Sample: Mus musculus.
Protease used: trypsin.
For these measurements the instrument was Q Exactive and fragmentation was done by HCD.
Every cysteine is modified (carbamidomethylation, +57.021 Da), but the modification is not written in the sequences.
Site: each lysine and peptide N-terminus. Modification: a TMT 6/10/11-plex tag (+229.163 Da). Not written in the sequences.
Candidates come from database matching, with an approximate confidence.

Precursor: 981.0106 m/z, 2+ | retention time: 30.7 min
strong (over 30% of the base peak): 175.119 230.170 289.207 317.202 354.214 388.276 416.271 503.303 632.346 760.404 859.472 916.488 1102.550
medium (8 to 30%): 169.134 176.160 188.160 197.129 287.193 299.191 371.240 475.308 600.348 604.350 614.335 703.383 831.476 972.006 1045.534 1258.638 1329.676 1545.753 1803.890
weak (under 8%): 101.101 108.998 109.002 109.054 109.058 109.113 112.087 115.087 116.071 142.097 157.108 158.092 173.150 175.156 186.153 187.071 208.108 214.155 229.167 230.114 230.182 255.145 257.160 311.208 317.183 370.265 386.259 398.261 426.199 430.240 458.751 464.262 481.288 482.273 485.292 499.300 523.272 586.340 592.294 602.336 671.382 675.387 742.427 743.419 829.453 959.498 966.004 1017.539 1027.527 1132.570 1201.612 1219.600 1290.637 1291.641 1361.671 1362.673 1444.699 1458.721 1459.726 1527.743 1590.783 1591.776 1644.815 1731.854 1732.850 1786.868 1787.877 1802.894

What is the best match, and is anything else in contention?
1) SVSEAGVGESSAATQPVR [confident, 99%]

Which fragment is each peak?
112.09 is imm(R-17), 157.11 is y1-18, 158.09 is y1-17, 169.13 is internal-PV-28, 175.12 is y1, 187.07 is internal-GE, 197.13 is internal-PV, 230.11 is internal-TQ, 230.17 is whole tag, 257.16 is y2-17, 289.21 is a1, 317.20 is b1, 354.21 is y3-17, 371.24 is y3, 388.28 is a2, 398.26 is b2-18, 416.27 is b2, 458.75 is y9(2+), 475.31 is a3, 481.29 is y4-18, 482.27 is y4-17, 485.29 is b3-18, 499.30 is y4, 503.30 is b3, 523.27 is y10(2+), 600.35 is y5, 604.35 is a4, 614.34 is b4-18, 632.35 is b4, 671.38 is y6, 675.39 is a5, 703.38 is b5, 742.43 is y7, 760.40 is b6, 829.45 is y8, 831.48 is a7, 859.47 is b7, 916.49 is b8, 972.01 is prec-18(2+), 1017.54 is a9, 1027.53 is b9-18, 1045.53 is b9, 1102.55 is y11, 1132.57 is b10, 1201.61 is y12, 1219.60 is b11, 1258.64 is y13, 1290.64 is b12, 1291.64 is b12 13C, 1329.68 is y14, 1361.67 is b13, 1362.67 is b13 13C, 1458.72 is y15, 1459.73 is y15 13C, 1527.74 is y16-18, 1545.75 is y16, 1590.78 is b15, 1591.78 is b15 13C, 1644.82 is y17

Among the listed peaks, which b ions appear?
b1, b2, b3, b4, b5, b6, b7, b8, b9, b10, b11, b12, b13 and b15.